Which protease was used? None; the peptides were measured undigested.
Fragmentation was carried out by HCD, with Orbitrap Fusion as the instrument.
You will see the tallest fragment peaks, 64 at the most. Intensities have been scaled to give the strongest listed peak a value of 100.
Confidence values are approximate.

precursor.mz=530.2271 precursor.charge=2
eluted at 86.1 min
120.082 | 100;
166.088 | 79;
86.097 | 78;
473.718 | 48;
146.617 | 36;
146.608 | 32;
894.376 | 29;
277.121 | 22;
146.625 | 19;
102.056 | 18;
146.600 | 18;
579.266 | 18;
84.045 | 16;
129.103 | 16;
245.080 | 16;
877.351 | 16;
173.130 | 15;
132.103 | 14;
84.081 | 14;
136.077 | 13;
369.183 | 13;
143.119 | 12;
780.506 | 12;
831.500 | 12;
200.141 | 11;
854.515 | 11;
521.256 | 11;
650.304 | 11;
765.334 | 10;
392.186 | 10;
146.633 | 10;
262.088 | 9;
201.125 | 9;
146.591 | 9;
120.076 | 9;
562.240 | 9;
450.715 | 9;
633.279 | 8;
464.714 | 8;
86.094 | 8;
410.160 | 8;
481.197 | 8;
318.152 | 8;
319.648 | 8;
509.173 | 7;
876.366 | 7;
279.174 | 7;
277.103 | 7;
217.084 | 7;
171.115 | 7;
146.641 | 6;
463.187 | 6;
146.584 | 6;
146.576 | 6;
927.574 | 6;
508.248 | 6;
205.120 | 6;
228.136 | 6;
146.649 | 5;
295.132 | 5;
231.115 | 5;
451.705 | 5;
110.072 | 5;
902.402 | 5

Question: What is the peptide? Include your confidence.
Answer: GLM[+15.9949]NFADEF
P(correct): 99%
Lower-ranked matches: -

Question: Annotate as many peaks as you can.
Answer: Imm-F (120.082), y1 (166.088), Imm-L/I (86.097), b8 (894.376), y2-H2O (277.121), Imm-E (102.056), b5 (579.266), Imm-E-H2O (84.045), int(DE) (245.080), b8-NH3 (877.351), a2 (143.119), b6 (650.304), b7 (765.334), int(M[+15.9949]N) (262.088), b5-NH3 (562.240), b6-NH3 (633.279), y3 (410.160), y4 (481.197), b3 (318.152), b8-H2O (876.366), int(DE-CO) (217.084), b2 (171.115), y4-H2O (463.187), y2 (295.132)